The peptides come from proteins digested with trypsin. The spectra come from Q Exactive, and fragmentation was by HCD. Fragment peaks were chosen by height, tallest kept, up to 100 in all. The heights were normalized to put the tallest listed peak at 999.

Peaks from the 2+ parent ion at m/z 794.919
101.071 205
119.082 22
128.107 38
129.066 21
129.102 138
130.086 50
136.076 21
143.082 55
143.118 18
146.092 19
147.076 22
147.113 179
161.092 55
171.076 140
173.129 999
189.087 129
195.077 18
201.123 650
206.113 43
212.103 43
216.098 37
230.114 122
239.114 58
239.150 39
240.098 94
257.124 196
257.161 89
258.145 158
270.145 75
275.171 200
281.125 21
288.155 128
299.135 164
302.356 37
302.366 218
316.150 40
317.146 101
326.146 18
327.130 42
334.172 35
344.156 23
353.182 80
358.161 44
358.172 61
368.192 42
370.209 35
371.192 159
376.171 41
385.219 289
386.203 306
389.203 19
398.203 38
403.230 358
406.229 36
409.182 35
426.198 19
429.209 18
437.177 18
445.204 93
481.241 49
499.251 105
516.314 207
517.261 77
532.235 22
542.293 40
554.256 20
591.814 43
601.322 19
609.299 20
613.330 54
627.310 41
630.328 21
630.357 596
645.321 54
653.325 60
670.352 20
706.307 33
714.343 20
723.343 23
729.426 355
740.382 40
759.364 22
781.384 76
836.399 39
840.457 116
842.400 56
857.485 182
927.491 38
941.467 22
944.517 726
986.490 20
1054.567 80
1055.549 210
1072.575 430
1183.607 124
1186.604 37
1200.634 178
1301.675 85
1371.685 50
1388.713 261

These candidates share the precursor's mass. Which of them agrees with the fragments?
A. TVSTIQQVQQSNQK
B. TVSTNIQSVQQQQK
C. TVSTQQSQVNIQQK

Chosen: C (TVSTQQSQVNIQQK). Ion types: b and y; matched: 10 for A, 10 for B and 18 for C.

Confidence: confident
What each peak is:
101.071,immonium Q
129.102,y1-H2O
130.086,y1-NH3
147.113,y1
161.092,internal-ST-CO
171.076,internal-ST-H2O
173.129,a2
189.087,internal-ST
201.123,b2
212.103,internal-TQ-H2O
216.098,internal-QS
230.114,internal-TQ
257.124,internal-QQ
257.161,y2-H2O
258.145,y2-NH3
270.145,b3-H2O
275.171,y2
288.155,b3
299.135,internal-STQ-H2O
317.146,internal-STQ
326.146,internal-QQS-H2O
344.156,internal-QQS
358.172,internal-TQQ
370.209,internal-IQQ
371.192,b4-H2O
385.219,y3-H2O
386.203,y3-NH3
389.203,b4
403.230,y3
429.209,internal-SQVN
445.204,internal-STQQ
499.251,b5-H2O
516.314,y4
517.261,b5
591.814,y10-H2O^2
613.330,y5-NH3
627.310,b6-H2O
630.357,y5
645.321,b6
714.343,b7-H2O
729.426,y6
840.457,y7-NH3
842.400,b8-H2O
857.485,y7
927.491,y8-NH3
941.467,b9-H2O
944.517,y8
1054.567,y9-H2O
1055.549,y9-NH3
1072.575,y9
1183.607,y10-NH3
1186.604,b11
1200.634,y10
1301.675,y11
1371.685,y12-NH3
1388.713,y12